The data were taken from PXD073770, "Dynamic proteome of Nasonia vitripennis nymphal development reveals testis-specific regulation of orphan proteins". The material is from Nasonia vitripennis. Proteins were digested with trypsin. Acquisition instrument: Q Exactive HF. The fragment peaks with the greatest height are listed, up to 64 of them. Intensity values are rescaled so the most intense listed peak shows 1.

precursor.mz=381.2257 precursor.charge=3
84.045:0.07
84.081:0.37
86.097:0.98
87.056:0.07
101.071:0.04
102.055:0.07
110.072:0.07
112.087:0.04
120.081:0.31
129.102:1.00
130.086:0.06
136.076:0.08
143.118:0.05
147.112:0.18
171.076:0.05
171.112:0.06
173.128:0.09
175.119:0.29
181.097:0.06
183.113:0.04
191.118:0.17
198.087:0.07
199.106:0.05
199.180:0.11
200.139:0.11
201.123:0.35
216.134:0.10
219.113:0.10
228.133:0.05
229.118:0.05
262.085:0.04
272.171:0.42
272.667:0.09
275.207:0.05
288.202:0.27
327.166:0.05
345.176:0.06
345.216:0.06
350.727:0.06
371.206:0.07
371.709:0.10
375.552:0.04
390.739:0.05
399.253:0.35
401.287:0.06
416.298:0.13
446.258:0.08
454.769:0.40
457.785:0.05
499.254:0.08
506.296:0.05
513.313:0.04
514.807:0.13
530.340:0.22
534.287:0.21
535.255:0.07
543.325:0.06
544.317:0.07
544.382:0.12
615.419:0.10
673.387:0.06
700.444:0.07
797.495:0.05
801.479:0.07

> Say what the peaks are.
86.097 → L/I immonium
454.769 → y8-H2O++
84.081 → K-NH3 immonium
399.253 → y7++
175.119 → y1
288.202 → y2
530.340 → y4
416.298 → y3
200.139 → y3-NH3++
216.134 → b2
499.254 → b5
700.444 → y6
84.045 → E-H2O immonium
102.055 → E immonium
87.056 → N immonium
350.727 → y6++
345.176 → b3
327.166 → b3-H2O
199.106 → b2-NH3
797.495 → y7
390.739 → y7-NH3++
375.552 → p-NH3+++
112.087 → R-NH3 immonium
513.313 → y4-NH3

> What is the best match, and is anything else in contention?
{"SKEPGLNKLR": "high, 90%"}

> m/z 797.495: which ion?
The peak at m/z 797.495 is the ion y7, which here means the last 7 residues (PGLNKLR), charge 1+.

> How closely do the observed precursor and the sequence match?
The computed m/z is 381.2278; the error is therefore -5.5 ppm.

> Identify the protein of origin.
Xaa-Pro dipeptidase (A0A7M7QEH8), residues 453 to 462; the same sequence is also encoded elsewhere (other genes: 1).